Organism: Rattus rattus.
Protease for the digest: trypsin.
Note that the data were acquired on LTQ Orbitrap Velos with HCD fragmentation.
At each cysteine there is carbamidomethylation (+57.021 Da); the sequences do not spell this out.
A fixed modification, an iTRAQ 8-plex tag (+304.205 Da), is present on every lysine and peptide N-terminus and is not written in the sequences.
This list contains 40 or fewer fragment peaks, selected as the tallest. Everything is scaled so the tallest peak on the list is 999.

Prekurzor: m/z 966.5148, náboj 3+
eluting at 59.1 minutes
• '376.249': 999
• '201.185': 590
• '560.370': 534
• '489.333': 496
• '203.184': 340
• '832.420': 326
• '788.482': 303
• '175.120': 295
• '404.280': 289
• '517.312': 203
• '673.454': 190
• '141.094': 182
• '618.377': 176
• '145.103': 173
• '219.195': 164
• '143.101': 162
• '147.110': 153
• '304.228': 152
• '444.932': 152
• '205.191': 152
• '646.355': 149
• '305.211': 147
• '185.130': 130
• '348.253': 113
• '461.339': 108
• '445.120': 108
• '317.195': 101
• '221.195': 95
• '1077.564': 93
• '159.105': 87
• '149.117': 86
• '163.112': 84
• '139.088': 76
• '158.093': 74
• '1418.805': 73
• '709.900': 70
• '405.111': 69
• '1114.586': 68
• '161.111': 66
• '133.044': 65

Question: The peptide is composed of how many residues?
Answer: 22 amino acid residues.

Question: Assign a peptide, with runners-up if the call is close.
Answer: ALALDCEM[Oxidation]VGVGPKGEESIAAR
Chance of being right: 99%
Lower-ranked matches: none

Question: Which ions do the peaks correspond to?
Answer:
Imm-C(cam): 133.044
y1-NH3: 158.093
y3++: 159.105
y1: 175.120
int LA: 185.130
whole tag: 305.211
y3: 317.195
a1: 348.253
b1: 376.249
int DCE: 405.111
a2: 461.339
b2: 489.333
y5: 517.312
b3: 560.370
y6: 646.355
b4: 673.454
y11++: 709.900
b5: 788.482
y8: 832.420
b7: 1077.564
y11: 1418.805

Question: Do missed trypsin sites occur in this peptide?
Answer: 1 altogether: after K14.

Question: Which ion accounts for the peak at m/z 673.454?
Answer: At m/z 673.454: b4, corresponding to the first 4 residues (ALAL), charge 1+.

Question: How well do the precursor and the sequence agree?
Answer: Compared with the calculated m/z (966.5155), the error amounts to -0.8 ppm.

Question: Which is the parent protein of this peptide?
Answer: RNA exonuclease 4 (Rexo4, F7ESM1, Rattus norvegicus), residues 250 to 271.